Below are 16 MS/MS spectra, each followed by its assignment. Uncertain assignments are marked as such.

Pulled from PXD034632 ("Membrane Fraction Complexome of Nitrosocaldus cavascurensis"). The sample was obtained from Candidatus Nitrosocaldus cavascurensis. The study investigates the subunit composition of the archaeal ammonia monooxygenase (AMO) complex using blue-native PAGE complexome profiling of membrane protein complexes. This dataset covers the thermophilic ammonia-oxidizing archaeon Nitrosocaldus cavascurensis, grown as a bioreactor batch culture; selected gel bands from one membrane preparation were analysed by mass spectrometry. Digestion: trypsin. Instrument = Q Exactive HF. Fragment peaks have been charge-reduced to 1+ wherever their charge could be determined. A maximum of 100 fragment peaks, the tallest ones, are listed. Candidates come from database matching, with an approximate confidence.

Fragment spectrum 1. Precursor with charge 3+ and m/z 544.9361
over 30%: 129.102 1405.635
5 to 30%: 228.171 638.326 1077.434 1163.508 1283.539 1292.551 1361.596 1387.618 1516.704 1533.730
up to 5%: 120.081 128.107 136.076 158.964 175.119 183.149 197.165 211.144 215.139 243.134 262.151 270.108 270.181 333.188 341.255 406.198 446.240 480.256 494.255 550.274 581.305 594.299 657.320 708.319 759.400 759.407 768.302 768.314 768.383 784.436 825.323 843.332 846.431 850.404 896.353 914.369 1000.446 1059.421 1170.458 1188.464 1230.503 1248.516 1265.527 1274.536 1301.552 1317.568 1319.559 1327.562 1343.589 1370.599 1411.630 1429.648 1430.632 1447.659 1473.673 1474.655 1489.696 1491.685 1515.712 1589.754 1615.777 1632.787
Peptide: no confident match

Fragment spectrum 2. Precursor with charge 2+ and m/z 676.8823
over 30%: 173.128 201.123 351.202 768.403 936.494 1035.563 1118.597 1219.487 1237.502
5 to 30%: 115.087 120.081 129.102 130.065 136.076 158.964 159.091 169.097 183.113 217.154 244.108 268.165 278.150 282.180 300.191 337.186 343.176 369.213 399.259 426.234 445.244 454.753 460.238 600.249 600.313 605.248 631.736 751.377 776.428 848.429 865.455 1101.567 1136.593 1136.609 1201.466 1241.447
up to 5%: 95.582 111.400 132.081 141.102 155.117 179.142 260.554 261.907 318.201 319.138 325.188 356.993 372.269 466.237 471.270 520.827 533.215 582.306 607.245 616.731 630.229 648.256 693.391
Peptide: WGVKEPAPAVTVV
Estimated confidence: 99%
Chemical formula: C64H101N15O17
Monoisotopic mass: 1351.7500 Da
Protein match: Uncharacterized protein (NCAV_1162, A0A2K5ARU7)
Taxon: Candidatus Nitrosocaldus
Peak labels: y(2) +VV at 217.154, y(3) +T at 318.201, b(2) +WG at 244.108, b(3) +V at 343.176, b(4) +K at 471.270, b(5) +E at 600.313, b(7) +PA at 768.403, b(8) +P at 865.455, b(9) +A at 936.494, b(10) +V at 1035.563, b(11) +T at 1136.609, y(3)-H2O at 300.191, y(4)-H2O at 399.259, b(5)-H2O at 582.306, b(7)-NH3 at 751.377, b(8)-NH3 at 848.429, b(9)-NH3^2 at 460.238, b(11)-H2O at 1118.597, int PA-CO at 141.102, int PA at 169.097, int VT-CO at 173.128, int VT-H2O at 183.113, int VT at 201.123, int PAV at 268.165, int PAPA at 337.186, int PAVT at 369.213, int KEPA at 426.234, Imm-W at 159.091

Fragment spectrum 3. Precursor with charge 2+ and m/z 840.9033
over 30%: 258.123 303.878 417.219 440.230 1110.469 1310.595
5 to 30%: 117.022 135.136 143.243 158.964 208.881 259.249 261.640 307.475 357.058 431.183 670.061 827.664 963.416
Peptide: AWISLFNESTN(deam)AGNR
Estimated confidence: 80%
Alternative assignments: AWISLFN(deam)ESTNAGNR (prob. 5%)
The fragments leave the site open.
Protein match: Ammonia monooxygenase subunit B (amoB, A0A2I7UGI0)
Taxon: Candidatus Nitrosocaldus
Peak labels for the first candidate: y(4) at 417.219, y(9) at 963.416, y(10) +F at 1110.469, y(12) +SL at 1310.595, b(2) +AW at 258.123, b(4)-H2O at 440.230

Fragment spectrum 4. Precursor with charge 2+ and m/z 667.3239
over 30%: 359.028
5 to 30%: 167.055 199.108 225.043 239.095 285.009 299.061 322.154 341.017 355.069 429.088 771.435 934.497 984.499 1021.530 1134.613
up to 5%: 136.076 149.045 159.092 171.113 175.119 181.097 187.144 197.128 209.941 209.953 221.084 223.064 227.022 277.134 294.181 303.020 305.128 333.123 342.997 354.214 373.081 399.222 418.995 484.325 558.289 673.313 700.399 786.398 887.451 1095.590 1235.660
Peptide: WYPTLDENPAK
Estimated confidence: 90%
Chemical formula: C62H88N14O19
Monoisotopic mass: 1332.6350 Da
Protein match: YNCE-like beta-propeller domain-containing protein (NCAV_0415, A0A2K5APS5)
Taxon: Candidatus Nitrosocaldus
Peak labels: y(5) at 558.289, y(6) +D at 673.313, y(7) +L at 786.398, y(8) +T at 887.451, y(9) +P at 984.499, a(2) at 322.154, Imm-Y at 136.076, Imm-W at 159.092

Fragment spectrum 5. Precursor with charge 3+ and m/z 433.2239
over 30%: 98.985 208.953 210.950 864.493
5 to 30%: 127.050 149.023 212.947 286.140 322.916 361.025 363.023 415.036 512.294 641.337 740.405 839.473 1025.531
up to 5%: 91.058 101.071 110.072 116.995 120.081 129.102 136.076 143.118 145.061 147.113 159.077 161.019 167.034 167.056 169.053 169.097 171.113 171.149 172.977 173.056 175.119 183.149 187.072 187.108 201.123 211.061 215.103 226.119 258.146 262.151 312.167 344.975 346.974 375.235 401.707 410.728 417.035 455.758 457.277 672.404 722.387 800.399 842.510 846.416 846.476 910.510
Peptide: GDVDAVVEHISR selected as M+1
Estimated confidence: 99%
Chemical formula: C54H89N17O20
Monoisotopic mass: 1295.6470 Da
Protein match: TPR repeat protein (NCAV_0407, A0A2K5APM4)
Taxon: Candidatus Nitrosocaldus
Peak labels: y(1) +R at 175.119, y(2) +S at 262.151, y(3) +I at 375.235, y(4) +H at 512.294, y(5) +E at 641.337, y(6) +V at 740.405, y(7) +V at 839.473, y(8) +A at 910.510, y(8)^2 at 455.758, y(9) +D at 1025.531, b(2) +GD at 173.056, y(5)-H2O^2 at 312.167, a(2) at 145.061, Imm-H at 110.072

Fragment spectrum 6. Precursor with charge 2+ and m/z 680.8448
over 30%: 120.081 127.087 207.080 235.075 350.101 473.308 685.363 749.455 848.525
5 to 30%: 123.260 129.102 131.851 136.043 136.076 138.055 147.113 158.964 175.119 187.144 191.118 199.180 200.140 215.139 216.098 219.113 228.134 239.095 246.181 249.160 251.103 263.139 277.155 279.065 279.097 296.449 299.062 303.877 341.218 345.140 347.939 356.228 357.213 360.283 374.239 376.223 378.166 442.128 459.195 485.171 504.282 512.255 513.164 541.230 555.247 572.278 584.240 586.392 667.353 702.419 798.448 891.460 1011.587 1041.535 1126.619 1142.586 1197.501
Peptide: AM(diox)DYVYIVQVK
Estimated confidence: 85%
Chemical formula: C62H97N13O19S
Monoisotopic mass: 1359.6744 Da
Protein match: Putative Surface associated S-layer protein (NCAV_0187, A0A2K5AP30)
Taxon: Candidatus Nitrosocaldus
Peak labels: y(1) +K at 147.113, y(2) +V at 246.181, y(3) +Q at 374.239, y(4) +V at 473.308, y(5) +I at 586.392, y(6) +Y at 749.455, y(7) +V at 848.525, y(8) +Y at 1011.587, y(9) +D at 1126.619, b(2) +AM(diox) at 235.075, b(3) +D at 350.101, b(4) +Y at 513.164, y(1)-H2O at 129.102, y(3)-H2O at 356.228, y(3)-NH3 at 357.213, a(2) at 207.080, a(4) at 485.171, int VQ-CO at 200.140, int VQ at 228.134, int YI-CO at 249.160, int DY-CO at 251.103, int YV at 263.139, int YI at 277.155, int M(diox)D at 279.065, int DY at 279.097, int IVQ at 341.218, int VYI at 376.223, int DYV at 378.166, int M(diox)DY at 442.128, int YIVQ at 504.282, int DYVY at 541.230, Imm-Y at 136.076

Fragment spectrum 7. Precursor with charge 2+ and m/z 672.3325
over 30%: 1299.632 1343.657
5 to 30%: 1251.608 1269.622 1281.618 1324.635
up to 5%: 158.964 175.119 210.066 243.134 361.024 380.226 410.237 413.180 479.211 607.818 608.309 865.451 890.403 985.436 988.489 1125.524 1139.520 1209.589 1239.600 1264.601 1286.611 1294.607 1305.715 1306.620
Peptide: ELVDAGQYVTAR, carrying a sodium ion in place of a proton (+21.982 Da) at an undetermined site
Estimated confidence: 40%
Peak labels: y(1) +R at 175.119, y(8) at 865.451, b(2) +EL at 243.134, b(4) +VD(na) at 479.211, y(9)-NH3 at 985.436, parent at 1343.657

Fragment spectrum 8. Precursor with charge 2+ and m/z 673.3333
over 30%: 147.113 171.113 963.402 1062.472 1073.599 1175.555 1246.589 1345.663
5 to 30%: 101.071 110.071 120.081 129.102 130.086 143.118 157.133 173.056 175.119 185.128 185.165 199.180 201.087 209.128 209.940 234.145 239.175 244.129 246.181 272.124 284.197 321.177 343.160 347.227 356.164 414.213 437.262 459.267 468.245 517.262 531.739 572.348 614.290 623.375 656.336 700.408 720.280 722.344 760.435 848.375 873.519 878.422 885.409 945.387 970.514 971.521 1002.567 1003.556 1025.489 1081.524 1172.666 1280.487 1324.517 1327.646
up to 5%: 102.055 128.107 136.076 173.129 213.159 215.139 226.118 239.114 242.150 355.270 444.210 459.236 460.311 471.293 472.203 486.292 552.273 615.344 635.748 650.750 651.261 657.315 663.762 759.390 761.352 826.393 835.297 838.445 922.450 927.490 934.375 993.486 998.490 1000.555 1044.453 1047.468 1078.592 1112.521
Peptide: VAIVDSGVDFSSK and a sodium ion in place of a proton (+21.982 Da), position not fixed by the fragments
Estimated confidence: 90%
Protein match: Putative subtilase family protein (NCAV_0189, A0A2K5AP55)
Taxon: Candidatus Nitrosocaldus
Peak labels: y(1) +K at 147.113, y(2) +S at 234.145, y(3) +S at 321.177, y(4) +F at 468.245, y(8) at 848.375, y(9) +D at 963.402, y(10) +V at 1062.472, y(10)^2 at 531.739, y(11) +I at 1175.555, y(12) +A at 1246.589, b(2) +VA at 171.113, b(3) +I at 284.197, b(9) at 878.422, b(10) +F at 1025.489, b(11) +S at 1112.521, y(1)-H2O at 129.102, y(1)-NH3 at 130.086, y(9)-H2O at 945.387, y(10)-H2O at 1044.453, a(2) at 143.118, parent at 1345.663, int AI-CO at 157.133, int AI at 185.128, int IV-CO at 185.165, int IV at 213.159, int SGV-H2O at 226.118, int SGV at 244.129, Imm-F at 120.081

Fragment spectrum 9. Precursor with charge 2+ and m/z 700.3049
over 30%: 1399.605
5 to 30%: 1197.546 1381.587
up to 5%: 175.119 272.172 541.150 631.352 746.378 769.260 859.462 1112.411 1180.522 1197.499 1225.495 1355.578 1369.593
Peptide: SDNSDLDNTQIR and a sodium ion in place of a proton (+21.982 Da), position not fixed by the fragments
Estimated confidence: 90%
Protein match: Putative Surface associated S-layer protein (NCAV_0187, A0A2K5AP30)
Taxon: Candidatus Nitrosocaldus
Peak labels: y(1) +R at 175.119, y(5) at 631.352, y(6) +D at 746.378, y(7) +L at 859.462, y(10) +NSD(na) at 1197.546, b(5) at 541.150, b(7) +LD at 769.260, b(10) +NTQ at 1112.411, b(11) +I at 1225.495, y(10)-NH3 at 1180.522, a(11) at 1197.499, parent at 1399.605

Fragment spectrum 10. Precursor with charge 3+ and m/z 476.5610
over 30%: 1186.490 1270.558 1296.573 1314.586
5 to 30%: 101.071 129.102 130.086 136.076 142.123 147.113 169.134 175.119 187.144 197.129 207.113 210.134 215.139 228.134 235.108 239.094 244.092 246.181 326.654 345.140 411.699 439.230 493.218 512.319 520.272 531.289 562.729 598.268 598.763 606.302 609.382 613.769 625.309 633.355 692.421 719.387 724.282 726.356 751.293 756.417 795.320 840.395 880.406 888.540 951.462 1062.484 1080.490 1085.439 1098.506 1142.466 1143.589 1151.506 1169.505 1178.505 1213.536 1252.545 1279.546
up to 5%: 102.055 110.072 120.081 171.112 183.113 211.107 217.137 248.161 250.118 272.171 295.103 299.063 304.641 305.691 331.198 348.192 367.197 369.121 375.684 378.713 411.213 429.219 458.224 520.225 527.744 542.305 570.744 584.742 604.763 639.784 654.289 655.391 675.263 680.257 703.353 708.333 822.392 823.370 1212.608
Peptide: ITDQIDAIGNTTK + a calcium ion in place of two protons (+37.947 Da) (site open)
Estimated confidence: 90%
Protein match: K(+)-insensitive pyrophosphate-energized proton pump (hppA, A0A2K5AQX4)
Taxon: Candidatus Nitrosocaldus
Peak labels: y(1) +K at 147.113, y(2) +T at 248.161, y(5) +GNT at 520.272, y(6) +I at 633.355, y(10) at 1098.506, y(11) +D at 1213.536, y(12) +T at 1314.586, b(2) +IT at 215.139, b(4) +DQ at 458.224, b(6) +ID(ca) at 724.282, b(7) +A at 795.320, y(1)-H2O at 129.102, y(1)-NH3 at 130.086, y(3)-H2O at 331.198, y(10)-H2O at 1080.490, y(11)-H2O^2 at 598.268, y(11)-NH3^2 at 598.763, y(12)-H2O at 1296.573, b(2)-H2O at 197.129, a(2) at 187.144, int TDQ at 345.140, Imm-Q at 101.071

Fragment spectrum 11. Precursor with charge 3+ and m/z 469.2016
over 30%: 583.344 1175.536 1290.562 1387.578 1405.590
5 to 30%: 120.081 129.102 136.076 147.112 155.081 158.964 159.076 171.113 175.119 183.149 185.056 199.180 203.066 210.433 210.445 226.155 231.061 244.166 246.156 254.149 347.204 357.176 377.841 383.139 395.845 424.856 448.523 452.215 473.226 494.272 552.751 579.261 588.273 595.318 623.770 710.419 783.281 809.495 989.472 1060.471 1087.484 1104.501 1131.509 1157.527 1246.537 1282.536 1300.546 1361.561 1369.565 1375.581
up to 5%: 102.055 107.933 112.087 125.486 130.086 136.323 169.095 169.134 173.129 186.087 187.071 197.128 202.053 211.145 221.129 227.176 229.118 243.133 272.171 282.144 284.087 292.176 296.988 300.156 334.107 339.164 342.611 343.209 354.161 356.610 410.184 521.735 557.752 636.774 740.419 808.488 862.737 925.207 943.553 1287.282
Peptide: not identified

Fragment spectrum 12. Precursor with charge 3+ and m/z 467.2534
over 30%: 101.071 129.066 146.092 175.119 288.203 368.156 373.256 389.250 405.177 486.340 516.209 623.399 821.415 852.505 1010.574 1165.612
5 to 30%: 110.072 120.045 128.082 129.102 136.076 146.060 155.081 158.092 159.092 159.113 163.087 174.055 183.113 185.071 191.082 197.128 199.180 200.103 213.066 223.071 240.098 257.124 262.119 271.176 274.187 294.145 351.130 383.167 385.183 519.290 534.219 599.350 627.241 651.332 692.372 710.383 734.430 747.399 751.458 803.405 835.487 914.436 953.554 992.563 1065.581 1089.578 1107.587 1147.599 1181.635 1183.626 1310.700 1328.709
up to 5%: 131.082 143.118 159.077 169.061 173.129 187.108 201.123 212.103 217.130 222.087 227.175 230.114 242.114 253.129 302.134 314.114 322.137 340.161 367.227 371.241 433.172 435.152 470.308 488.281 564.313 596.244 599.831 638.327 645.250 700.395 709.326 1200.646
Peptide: AGAW(kyn)GTTQHLVVR
Estimated confidence: 90%
Chemical formula: C61H98N20O18
Monoisotopic mass: 1398.7368 Da
Protein match: Putative subtilase family protein (NCAV_0189, A0A2K5AP55)
Taxon: Candidatus Nitrosocaldus
Peak labels: y(1) +R at 175.119, y(2) +V at 274.187, y(3) +V at 373.256, y(4) +L at 486.340, y(5) +H at 623.399, y(6) +Q at 751.458, y(7) +T at 852.505, y(8) +T at 953.554, y(9) +G at 1010.574, y(10) +W(kyn) at 1200.646, y(12) +GA at 1328.709, b(2) +AG at 129.066, b(3) +A at 200.103, y(1)-NH3 at 158.092, y(6)-NH3 at 734.430, y(9)-H2O at 992.563, y(10)-NH3 at 1183.626, y(12)-H2O at 1310.700, a(2) at 101.071, Imm-H at 110.072, Imm-W at 159.092

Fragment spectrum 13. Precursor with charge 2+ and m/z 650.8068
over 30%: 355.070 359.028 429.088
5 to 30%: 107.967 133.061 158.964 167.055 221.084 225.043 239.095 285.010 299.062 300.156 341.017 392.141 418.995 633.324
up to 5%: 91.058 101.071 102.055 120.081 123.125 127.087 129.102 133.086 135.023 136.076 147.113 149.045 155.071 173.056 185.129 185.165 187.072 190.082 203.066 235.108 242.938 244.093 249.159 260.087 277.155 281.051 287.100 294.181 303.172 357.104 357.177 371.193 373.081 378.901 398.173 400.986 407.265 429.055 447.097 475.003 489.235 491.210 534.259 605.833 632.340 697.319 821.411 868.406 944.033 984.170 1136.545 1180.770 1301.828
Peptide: GELAYYLVSDGN
Estimated confidence: 90%
Chemical formula: C58H85N13O21
Monoisotopic mass: 1299.5983 Da
Protein match: NADH-quinone oxidoreductase subunit D (nuoD, A0A2K5AP99)
Taxon: Candidatus Nitrosocaldus
Peak labels: y(1) +N at 133.061, y(2) +G at 190.082, y(4) +SD at 392.141, y(5) +V at 491.210, b(2) +GE at 187.072, b(3) +L at 300.156, b(4) +A at 371.193, b(5) +Y at 534.259, b(6) +Y at 697.319, y(2)-NH3 at 173.056, y(3)-H2O at 287.100, Imm-E at 102.055, Imm-Y at 136.076

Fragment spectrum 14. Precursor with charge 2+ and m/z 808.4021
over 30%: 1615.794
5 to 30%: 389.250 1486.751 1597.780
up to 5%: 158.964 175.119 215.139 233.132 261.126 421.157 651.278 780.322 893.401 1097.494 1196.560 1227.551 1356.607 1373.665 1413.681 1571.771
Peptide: ELPFTVSTNTDTIR with a sodium ion in place of a proton (+21.982 Da) (unlocalised)
Estimated confidence: 40%
Peak labels: y(1) +R at 175.119, y(3) +TI at 389.250, y(12) at 1373.665, y(13) +L at 1486.751, b(11) at 1227.551, a(2) at 215.139, parent at 1615.794

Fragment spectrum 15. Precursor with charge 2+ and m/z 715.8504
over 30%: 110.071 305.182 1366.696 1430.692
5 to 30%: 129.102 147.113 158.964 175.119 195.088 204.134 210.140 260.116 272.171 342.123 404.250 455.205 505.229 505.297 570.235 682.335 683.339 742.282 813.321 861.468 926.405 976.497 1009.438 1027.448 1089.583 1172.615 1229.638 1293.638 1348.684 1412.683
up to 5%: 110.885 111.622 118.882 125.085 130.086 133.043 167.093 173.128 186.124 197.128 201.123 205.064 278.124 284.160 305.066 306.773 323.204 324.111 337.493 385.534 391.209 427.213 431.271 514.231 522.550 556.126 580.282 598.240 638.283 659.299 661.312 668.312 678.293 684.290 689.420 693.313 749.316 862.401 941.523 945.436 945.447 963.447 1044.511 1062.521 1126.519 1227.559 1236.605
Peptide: HGM(ox)LN(deam)GDALTVTGK
Estimated confidence: 99%
Chemical formula: C59H99N17O22S
Monoisotopic mass: 1429.6871 Da
Protein match: Dihydroxy-acid dehydratase (ilvD, A0A2K5ARQ3)
Taxon: Candidatus Nitrosocaldus
Peak labels: y(1) +K at 147.113, y(2) +G at 204.134, y(3) +T at 305.182, y(4) +V at 404.250, y(5) +T at 505.297, y(7) +AL at 689.420, y(9) +GD at 861.468, y(10) +N(deam) at 976.497, y(11) +L at 1089.583, y(12) +M(ox) at 1236.605, y(13) +G at 1293.638, b(2) +HG at 195.088, b(3) +M(ox) at 342.123, b(4) +L at 455.205, b(5) +N(deam) at 570.235, b(7) +GD at 742.282, b(8) +A at 813.321, b(9) +L at 926.405, b(10) +T at 1027.448, b(10)^2 at 514.231, b(11) +V at 1126.519, b(12) +T at 1227.559, y(1)-H2O at 129.102, y(1)-NH3 at 130.086, y(2)-H2O at 186.124, y(12)-CH4SO at 1172.615, y(13)-CH4SO at 1229.638, b(3)-CH4SO at 278.124, b(3)-H2O at 324.111, b(4)-CH4SO at 391.209, b(8)-CH4SO at 749.316, b(9)-CH4SO at 862.401, b(10)-CH4SO at 963.447, b(10)-H2O at 1009.438, b(10)-H2O^2 at 505.229, b(11)-CH4SO at 1062.521, a(2) at 167.093, a(4) at 427.213, parent at 1430.692, int TV-CO at 173.128, int TV at 201.123, int GM(ox) at 205.064, Imm-H at 110.071

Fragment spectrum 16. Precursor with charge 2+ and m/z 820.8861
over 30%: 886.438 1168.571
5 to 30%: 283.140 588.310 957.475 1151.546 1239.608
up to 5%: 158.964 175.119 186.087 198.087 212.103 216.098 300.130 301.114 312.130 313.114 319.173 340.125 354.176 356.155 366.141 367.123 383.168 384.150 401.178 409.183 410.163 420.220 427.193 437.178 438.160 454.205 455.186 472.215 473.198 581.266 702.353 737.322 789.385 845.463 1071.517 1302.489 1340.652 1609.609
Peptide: ANNTAPNAPSNPATGSR selected as M+1
Estimated confidence: 90%
Chemical formula: C65H106N24O26
Monoisotopic mass: 1638.7710 Da
Protein match: Putative Surface associated S-layer protein (NCAV_0187, A0A2K5AP30)
Taxon: Candidatus Nitrosocaldus
Peak labels: y(1) +R at 175.119, y(3) +GS at 319.173, y(4) +T at 420.220, y(6) +PA at 588.310, y(7) +N at 702.353, y(8) +S at 789.385, y(9) +P at 886.438, y(10) +A at 957.475, y(11) +N at 1071.517, y(12) +P at 1168.571, y(13) +A at 1239.608, y(14) +T at 1340.652, b(2) +AN at 186.087, b(3) +N at 300.130, b(4) +T at 401.178, b(5) +A at 472.215, y(12)-NH3 at 1151.546, b(4)-H2O at 383.168, b(4)-NH3 at 384.150, b(5)-H2O at 454.205, b(5)-NH3 at 455.186, b(8)-NH3 at 737.322, int NT-H2O at 198.087, int PN at 212.103, int NT at 216.098, int APN at 283.140, int APNA at 354.176, int PNAPSN at 581.266